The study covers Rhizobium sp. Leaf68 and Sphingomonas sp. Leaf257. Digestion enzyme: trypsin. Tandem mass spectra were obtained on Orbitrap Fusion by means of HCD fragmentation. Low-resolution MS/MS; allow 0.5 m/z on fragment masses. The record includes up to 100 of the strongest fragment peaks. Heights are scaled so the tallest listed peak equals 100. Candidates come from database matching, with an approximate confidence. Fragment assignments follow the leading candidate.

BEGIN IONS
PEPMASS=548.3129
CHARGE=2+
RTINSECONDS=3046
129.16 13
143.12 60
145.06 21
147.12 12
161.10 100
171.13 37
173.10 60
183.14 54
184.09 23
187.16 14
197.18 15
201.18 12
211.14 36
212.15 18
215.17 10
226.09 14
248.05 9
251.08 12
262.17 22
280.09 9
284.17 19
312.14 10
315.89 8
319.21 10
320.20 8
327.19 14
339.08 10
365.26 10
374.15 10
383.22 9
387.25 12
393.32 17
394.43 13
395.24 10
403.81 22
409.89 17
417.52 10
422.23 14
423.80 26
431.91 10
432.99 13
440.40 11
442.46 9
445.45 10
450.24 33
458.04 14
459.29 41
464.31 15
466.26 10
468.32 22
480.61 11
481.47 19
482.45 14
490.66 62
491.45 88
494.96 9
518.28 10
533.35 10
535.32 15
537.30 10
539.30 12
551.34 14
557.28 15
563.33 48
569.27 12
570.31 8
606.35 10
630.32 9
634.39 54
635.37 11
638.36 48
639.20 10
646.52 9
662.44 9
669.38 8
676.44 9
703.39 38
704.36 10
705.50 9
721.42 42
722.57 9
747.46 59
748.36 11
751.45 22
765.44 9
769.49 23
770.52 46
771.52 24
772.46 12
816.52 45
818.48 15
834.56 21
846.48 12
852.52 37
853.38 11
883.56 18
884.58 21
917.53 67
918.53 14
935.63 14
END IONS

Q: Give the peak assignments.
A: [(161.10, "y_2"), (262.17, "y_3"), (533.35, "y_6"), (646.52, "y_7"), (171.13, "b_2"), (450.24, "b_5"), (563.33, "b_6"), (634.39, "b_7"), (721.42, "b_8"), (834.56, "b_9"), (935.63, "b_10"), (765.44, "y_8-18"), (703.39, "b_8-18"), (816.52, "b_9-18"), (917.53, "b_10-18"), (422.23, "a_5"), (143.12, "a_2 or y_2-18"), (539.30, "precursor-18^2"), (635.37, "b_7 M+1"), (704.36, "b_8-18 M+1"), (722.57, "b_8 M+1"), (918.53, "b_10-18 M+1")]

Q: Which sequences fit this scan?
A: AVAAHLASLTAA [99%]

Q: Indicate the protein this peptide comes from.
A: Uncharacterized protein (HKX05_05235, A0A7Y7QYL0, Sphingomonas sanguinis), residues 77 to 88.